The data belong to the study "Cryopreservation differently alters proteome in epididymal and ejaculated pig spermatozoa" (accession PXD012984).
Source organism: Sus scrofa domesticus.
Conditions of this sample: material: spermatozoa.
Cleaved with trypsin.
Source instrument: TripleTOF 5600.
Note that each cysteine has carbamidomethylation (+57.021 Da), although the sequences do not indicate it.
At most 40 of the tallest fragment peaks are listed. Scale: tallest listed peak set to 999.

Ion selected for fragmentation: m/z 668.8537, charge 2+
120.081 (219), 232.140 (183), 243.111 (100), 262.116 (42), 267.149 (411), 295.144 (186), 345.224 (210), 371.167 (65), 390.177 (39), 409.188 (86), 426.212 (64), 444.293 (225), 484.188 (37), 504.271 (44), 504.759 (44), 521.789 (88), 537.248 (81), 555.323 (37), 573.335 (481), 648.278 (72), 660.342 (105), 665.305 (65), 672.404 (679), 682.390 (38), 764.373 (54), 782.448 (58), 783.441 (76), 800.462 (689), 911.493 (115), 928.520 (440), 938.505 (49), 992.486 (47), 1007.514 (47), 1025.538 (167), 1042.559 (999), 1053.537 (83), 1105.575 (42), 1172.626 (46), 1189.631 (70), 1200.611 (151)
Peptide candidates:
1. FFNQQVEVLGR (99%)
Calculated monoisotopic mass: 1335.6935 Da | Mass error: -0.5 ppm | Share of listed intensity explained: 91% | Backbone bonds with an ion: 9 of 10 | Protein: Zona pellucida-binding protein 1 (ZPBP, Q29108) | Location: 268-278 | Organism: Sus scrofa | Precursor neutral mass: 1335.693 Da | Order taken from the database: G10-R11
Interpreted peaks:
  120.08 imm(F)
  232.14 y2
  243.11 int NQ
  262.12 int FN
  267.15 a2
  295.14 b2
  345.22 y3
  371.17 int NQQ
  390.18 int FNQ
  409.19 b3
  444.29 y4
  521.79 y9(2+)
  537.25 b4
  555.32 y5-H2O
  573.34 y5
  648.28 b5-NH3
  660.34 prec-NH3(2+)
  665.31 b5
  672.40 y6
  764.37 b6
  782.45 y7-H2O
  783.44 y7-NH3
  800.46 y7
  911.49 y8-NH3
  928.52 y8
  992.49 b8
  1025.54 y9-NH3
  1042.56 y9
  1105.58 b9
  1189.63 y10